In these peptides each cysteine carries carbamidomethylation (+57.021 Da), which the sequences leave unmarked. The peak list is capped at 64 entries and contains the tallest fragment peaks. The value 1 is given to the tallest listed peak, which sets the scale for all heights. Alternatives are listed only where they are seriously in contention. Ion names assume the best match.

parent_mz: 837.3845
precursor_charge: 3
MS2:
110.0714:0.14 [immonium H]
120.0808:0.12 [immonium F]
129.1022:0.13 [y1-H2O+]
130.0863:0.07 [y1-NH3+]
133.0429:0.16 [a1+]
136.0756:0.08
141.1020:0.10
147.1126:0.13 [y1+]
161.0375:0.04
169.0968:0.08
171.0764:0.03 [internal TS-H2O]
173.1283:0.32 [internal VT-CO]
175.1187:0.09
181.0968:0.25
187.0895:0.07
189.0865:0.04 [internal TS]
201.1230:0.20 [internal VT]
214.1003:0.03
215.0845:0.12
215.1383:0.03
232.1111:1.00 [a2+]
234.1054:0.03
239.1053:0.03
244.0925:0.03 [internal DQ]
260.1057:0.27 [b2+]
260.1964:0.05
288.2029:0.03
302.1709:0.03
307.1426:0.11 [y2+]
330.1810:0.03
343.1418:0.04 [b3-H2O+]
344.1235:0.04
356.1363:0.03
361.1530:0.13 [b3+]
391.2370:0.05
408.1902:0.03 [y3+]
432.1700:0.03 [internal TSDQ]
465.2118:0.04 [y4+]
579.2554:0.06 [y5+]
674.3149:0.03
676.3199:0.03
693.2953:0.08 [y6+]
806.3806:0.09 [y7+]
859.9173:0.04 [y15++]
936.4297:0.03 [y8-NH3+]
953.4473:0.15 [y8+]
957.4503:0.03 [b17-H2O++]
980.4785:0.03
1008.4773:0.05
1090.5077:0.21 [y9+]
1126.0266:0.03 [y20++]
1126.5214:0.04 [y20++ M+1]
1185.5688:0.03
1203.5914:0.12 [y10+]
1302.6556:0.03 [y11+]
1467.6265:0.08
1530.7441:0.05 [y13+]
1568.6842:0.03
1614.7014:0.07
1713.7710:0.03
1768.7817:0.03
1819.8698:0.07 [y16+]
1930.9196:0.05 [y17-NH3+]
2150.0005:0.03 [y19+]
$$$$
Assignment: CVTSDQTSTNNVLHFLNNGTCK
Estimated confidence: 0.99
Molecular formula: C102H164N32O38S2
Mass error: -0.4 ppm
Explained intensity: 72%
Neutral mass: 2509.132 Da

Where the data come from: The study's record names Spodoptera frugiperda and Trichoplusia ni. Sample conditions: strain: Sf21; material: cells; extract: tryptic peptides, high pH reversed-phase prefractionated; method: MaxQuant Andromeda peak list, HCD FTMS. Proteolytic enzyme: trypsin. Fragment peaks have been charge-reduced to 1+ wherever their charge could be determined.